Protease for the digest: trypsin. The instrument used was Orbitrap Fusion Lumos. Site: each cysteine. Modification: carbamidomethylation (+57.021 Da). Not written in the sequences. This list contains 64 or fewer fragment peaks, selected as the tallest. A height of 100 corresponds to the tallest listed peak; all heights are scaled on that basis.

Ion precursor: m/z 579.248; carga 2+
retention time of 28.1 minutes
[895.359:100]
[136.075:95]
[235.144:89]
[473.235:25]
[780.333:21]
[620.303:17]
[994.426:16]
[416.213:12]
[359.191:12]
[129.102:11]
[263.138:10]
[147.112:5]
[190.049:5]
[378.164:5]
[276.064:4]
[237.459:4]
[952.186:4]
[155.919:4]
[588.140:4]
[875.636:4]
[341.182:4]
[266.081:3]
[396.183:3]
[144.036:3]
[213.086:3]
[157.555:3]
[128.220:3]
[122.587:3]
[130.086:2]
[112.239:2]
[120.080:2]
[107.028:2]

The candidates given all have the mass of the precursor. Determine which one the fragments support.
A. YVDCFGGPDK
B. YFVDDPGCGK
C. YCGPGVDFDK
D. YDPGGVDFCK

A
Ion matches (b and y): 10 for A, 2 for B, 2 for C and 2 for D.

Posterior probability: 99%
Ion assignments: 895.359 y8, 136.075 immonium Y, 235.144 a2, 473.235 y5, 780.333 y7, 620.303 y6, 994.426 y9, 416.213 y4, 359.191 y3, 129.102 y1-H2O, 263.138 b2, 147.112 y1, 378.164 b3, 276.064 internal DC, 341.182 y3-H2O, 213.086 internal PD, 130.086 y1-NH3, 120.080 immonium F